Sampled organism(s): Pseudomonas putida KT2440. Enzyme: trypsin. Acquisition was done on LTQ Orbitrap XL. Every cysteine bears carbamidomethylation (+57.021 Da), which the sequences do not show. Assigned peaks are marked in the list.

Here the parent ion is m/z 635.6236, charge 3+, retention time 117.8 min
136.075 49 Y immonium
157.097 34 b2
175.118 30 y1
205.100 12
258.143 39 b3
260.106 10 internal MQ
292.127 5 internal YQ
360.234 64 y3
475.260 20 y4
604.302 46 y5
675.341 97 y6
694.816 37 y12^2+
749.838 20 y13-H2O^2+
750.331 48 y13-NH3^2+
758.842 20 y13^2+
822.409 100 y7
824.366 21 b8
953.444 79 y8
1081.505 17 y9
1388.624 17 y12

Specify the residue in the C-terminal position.
R (arginine).

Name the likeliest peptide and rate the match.
VGTMQGSYQMFAEDGKR
Match probability: 99%

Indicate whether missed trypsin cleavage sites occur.
Missed cleavages: 1; C-terminal to K16.

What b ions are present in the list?
b2, b3 and b8.

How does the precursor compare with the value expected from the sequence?
The m/z calculates to 635.6258, so the error is -3.5 ppm.